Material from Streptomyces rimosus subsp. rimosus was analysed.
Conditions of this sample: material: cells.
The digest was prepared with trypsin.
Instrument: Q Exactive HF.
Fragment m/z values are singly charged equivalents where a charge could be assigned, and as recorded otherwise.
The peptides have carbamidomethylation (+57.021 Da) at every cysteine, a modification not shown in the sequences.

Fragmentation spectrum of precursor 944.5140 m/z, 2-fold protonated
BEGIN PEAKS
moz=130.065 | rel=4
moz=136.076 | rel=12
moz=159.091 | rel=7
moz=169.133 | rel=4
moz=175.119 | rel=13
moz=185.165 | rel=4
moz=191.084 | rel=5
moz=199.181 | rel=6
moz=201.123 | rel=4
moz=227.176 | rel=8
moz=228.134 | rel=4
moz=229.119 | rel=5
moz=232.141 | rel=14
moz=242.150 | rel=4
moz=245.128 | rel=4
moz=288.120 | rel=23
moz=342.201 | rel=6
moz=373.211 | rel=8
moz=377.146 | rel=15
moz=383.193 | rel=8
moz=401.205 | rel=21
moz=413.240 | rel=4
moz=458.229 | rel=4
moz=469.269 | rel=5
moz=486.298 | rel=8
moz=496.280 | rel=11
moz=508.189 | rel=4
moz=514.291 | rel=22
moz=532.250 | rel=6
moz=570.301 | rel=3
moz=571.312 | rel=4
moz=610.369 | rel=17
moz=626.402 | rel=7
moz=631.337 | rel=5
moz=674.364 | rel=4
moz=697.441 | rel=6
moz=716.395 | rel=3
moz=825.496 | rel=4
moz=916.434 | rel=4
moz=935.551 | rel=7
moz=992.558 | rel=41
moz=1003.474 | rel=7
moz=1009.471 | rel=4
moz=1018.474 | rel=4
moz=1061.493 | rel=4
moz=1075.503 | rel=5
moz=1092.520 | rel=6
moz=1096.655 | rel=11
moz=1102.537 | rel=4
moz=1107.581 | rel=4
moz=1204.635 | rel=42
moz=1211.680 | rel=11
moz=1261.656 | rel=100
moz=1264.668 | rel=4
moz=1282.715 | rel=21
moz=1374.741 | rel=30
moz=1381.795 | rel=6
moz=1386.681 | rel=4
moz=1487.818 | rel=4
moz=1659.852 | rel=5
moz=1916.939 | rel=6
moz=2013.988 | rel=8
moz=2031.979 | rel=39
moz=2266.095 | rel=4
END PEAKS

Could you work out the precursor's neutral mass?
By the relation M = (m/z − 1.00728) × 2, M is 1887.013 Da.

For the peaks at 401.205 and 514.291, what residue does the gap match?
The interval measures 113.086 and matches leucine or isoleucine (L/I), residue mass 113.084.

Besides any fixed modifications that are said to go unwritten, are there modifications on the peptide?
No modification to report.

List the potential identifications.
TADLLIGPDGPVEPLAGPR
Confidence in the match: 0.99

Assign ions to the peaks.
y13	1261.656
y12	1204.635
y10	992.558
y14	1374.741
b3	288.120
b5	514.291
b4	401.205
y6	610.369
y1	175.119
b5-H2O	496.280
int. LL	227.176
b4-H2O	383.193
a4	373.211
int. LL-CO	199.181
int. DLL	342.201
int. DL	229.119
y13++	631.337
int. ADLL	413.240
int. LAG	242.150
int. DL-CO	201.123
y11	1107.581
y15	1487.818

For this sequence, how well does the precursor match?
Theory gives m/z 944.5124; the error is then +1.7 ppm.

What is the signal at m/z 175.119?
m/z 175.119 represents y1, namely the last residue (R), charge 1+.